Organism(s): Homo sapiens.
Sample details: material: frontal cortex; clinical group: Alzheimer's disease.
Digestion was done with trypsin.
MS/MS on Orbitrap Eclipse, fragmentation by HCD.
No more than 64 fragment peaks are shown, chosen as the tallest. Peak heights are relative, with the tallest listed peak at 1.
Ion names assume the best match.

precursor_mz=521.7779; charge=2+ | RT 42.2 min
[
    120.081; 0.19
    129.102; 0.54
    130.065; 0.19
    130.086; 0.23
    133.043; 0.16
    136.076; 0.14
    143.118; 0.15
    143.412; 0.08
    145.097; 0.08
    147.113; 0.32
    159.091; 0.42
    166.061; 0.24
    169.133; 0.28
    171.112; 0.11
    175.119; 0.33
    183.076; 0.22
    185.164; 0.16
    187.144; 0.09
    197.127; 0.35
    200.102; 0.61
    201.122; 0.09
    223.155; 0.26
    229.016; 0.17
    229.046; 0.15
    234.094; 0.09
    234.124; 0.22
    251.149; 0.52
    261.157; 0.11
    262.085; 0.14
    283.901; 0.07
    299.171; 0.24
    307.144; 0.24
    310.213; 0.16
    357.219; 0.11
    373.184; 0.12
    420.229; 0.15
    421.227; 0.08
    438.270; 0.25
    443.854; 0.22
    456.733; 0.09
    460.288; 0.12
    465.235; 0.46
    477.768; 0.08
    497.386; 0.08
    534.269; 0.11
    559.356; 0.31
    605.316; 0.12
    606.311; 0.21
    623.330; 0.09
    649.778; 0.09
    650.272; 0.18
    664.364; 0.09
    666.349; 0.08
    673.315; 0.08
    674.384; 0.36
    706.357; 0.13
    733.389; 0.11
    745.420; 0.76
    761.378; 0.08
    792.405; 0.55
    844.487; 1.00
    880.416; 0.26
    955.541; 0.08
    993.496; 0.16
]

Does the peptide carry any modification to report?
Yes - carbamidomethylation on C7.

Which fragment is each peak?
y1-H2O 129.10; y1-NH3 130.09; immonium C(cam) 133.04; y1 147.11; immonium W 159.09; a2 223.16; b2 251.15; y2 307.14; int SVW 373.18; y3 420.23; y7^2+ 465.24; b5-H2O 605.32; y4 606.31; b5 623.33; y6 792.41

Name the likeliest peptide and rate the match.
LHSVWLC(+57.02)K
Conf.: 0.99
Could also be: none found
Looks chimeric with: AQVADVVVSR (2+), giving y1 175.12; b2 200.10; b3 299.17; y4 460.29; y5 559.36; y6 674.38; y7 745.42; y8 844.49